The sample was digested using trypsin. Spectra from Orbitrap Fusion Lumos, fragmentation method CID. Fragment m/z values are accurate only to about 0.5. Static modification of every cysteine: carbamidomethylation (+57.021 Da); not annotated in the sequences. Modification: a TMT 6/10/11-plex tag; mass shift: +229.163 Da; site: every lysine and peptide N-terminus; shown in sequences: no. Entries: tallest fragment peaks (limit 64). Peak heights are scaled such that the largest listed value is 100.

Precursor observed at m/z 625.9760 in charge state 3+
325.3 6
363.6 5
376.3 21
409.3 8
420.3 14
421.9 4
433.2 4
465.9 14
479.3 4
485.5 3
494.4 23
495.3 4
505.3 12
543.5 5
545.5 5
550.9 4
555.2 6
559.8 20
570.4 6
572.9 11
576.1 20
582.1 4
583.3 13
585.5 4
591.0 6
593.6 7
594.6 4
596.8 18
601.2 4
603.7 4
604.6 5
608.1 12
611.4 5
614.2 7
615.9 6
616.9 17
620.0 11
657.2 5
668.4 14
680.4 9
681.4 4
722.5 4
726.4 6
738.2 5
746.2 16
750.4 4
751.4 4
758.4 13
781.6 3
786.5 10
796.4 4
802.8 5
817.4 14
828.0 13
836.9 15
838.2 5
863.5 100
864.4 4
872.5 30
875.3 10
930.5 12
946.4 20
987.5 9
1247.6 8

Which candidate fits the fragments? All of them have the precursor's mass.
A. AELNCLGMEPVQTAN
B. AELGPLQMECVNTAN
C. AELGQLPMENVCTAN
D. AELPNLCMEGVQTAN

A, AELNCLGMEPVQTAN. Matched ions (b and y): 9 for A, 1 for B, 1 for C and 2 for D.

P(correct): 99%
Ion assignments: 433.2 [y_4]; 465.9 [b_6^2]; 494.4 [b_7^2]; 559.8 [b_8^2]; 611.4 [y_6-H2O]; 620.0 [prec-H2O^3]; 657.2 [b_4]; 722.5 [b_11^2]; 758.4 [y_7]; 786.5 [b_12^2]; 817.4 [b_5]; 828.0 [b_13-H2O^2]; 836.9 [b_13^2]; 863.5 [b_14-H2O^2]; 872.5 [b_14^2]; 930.5 [b_6]; 946.4 [y_9]; 987.5 [b_7]; 1247.6 [b_9]